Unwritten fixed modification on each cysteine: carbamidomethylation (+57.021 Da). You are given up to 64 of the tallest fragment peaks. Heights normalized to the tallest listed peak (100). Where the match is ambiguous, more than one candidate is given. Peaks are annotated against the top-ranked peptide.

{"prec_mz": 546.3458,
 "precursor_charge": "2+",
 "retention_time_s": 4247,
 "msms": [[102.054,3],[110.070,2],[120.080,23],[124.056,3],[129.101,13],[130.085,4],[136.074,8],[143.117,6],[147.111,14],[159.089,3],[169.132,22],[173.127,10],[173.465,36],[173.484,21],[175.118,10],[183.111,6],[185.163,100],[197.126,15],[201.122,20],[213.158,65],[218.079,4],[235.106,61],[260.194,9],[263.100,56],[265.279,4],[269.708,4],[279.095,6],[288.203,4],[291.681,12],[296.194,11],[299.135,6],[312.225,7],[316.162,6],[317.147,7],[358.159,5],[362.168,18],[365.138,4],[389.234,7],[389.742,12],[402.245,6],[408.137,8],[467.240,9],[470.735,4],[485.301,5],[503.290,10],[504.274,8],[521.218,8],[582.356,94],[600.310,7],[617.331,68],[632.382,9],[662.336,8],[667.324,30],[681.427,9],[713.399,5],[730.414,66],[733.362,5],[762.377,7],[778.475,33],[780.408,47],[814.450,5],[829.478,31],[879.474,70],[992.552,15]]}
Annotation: 129.101 = y1-18, 130.085 = y1-17, 147.111 = y1, 173.127 = a2, 183.111 = b2-18, 201.122 = b2, 260.194 = y2, 291.681 = y6^2, 296.194 = b3-18, 389.742 = y8^2, 485.301 = y5, 582.356 = y6, 681.427 = y7, 778.475 = y8
Potential peptides:
1. LSLPVPPGALK, near certain, 99%
Modifications: none | Calculated mass: 1090.6750 Da | Precursor error: +1.8 ppm | Bond coverage: 7 of 10 | Residues the ladder does not order: L1-S2, P7-A9

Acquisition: Taxonomy: Labeo rohita. The sample: material: intestine tissue; treatment: vehicle (PBS injection); time: 48 hours post infection. The proteins underwent trypsin digestion. For these measurements the instrument was Orbitrap Fusion and fragmentation was done by HCD.